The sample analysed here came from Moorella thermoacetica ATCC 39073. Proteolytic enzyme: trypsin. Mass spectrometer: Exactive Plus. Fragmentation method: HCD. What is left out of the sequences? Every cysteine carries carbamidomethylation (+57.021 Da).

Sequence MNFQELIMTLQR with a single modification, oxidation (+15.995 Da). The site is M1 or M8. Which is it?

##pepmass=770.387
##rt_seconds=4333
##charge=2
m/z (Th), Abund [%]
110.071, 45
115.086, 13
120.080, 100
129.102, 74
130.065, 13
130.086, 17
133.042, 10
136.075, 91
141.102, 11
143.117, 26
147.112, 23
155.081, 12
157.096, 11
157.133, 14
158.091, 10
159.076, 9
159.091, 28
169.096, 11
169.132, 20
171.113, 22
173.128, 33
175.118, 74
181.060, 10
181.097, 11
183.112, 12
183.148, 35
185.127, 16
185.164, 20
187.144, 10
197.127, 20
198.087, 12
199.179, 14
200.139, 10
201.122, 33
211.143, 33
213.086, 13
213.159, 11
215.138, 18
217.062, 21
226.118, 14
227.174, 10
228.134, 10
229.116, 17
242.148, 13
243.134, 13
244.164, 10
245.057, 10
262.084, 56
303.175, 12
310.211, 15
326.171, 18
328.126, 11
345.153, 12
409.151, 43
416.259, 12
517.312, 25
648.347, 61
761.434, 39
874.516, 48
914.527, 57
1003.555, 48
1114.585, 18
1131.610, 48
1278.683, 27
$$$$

Placement on M1 fits b2 at 262.084, y5 at 648.347 and y9 at 1131.610; placement on M8 does not. M1 bears the modification, and the peptide is M(ox)NFQELIMTLQR.

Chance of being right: 99%
Annotated peaks: F immonium 120.08, y1 175.12, y5 648.35, b2 262.08, y9 1131.61, y8 1003.56, y7 874.52, b3 409.15, y6 761.43, y10 1278.68, y4 517.31, y9-NH3 1114.59, b2-CH4SO 198.09, y3 416.26, b3-CH4SO 345.15, y2 303.18, b2-NH3 245.06, y1-NH3 158.09